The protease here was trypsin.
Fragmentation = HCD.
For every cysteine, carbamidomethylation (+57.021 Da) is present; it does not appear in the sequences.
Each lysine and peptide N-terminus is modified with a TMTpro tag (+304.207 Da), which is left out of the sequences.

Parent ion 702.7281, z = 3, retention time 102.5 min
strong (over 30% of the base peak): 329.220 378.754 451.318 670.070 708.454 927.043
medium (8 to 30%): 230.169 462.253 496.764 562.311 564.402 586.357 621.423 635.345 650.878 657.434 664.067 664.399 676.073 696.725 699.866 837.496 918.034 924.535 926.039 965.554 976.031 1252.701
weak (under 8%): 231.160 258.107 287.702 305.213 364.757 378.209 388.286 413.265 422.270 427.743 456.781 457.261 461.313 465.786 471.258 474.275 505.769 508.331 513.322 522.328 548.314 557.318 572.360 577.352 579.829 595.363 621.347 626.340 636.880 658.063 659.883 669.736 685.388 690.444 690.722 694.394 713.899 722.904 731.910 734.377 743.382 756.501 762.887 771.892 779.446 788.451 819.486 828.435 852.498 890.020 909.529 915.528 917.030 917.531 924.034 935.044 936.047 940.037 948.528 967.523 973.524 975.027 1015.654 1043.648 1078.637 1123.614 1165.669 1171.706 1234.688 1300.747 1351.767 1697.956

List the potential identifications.
RLT[Phospho]VSSLQESGLK
Estimated probability: 0.99
Lower-ranked matches: none

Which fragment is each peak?
231.160 b1²⁺, 258.107 QE internal, 287.702 b2²⁺, 305.213 cleaved tag, 329.220 b3-H3PO4²⁺, 378.209 b3²⁺, 378.754 b4-H3PO4²⁺, 422.270 b5-H3PO4²⁺, 427.743 b4²⁺, 451.318 y1, 461.313 b1, 462.253 b5-H2O²⁺, 465.786 b6-H3PO4²⁺, 471.258 b5²⁺, 474.275 y6-H2O²⁺, 505.769 b6-H2O²⁺, 522.328 b7-H3PO4²⁺, 562.311 b7-H2O²⁺, 564.402 y2, 586.357 b8-H3PO4²⁺, 621.423 y3, 626.340 b8-H2O²⁺, 635.345 b8²⁺, 650.878 b9-H3PO4²⁺, 657.434 b3-H3PO4, 670.070 parent-H3PO4³⁺, 690.444 y4-H2O, 694.394 b10-H3PO4²⁺, 696.725 parent-H2O³⁺, 699.866 b9²⁺, 708.454 y4, 722.904 b11-H3PO4²⁺, 734.377 b10-H2O²⁺, 743.382 b10²⁺, 756.501 b4-H3PO4, 762.887 b11-H2O²⁺, 771.892 b11²⁺, 779.446 b12-H3PO4²⁺, 819.486 y5-H2O, 828.435 b12²⁺, 837.496 y5, 948.528 y6-NH3, 965.554 y6, 1043.648 b7-H3PO4, 1078.637 y7, 1123.614 b7-H2O, 1165.669 y8, 1171.706 b8-H3PO4, 1234.688 y9-H2O, 1252.701 y9, 1300.747 b9-H3PO4, 1351.767 y10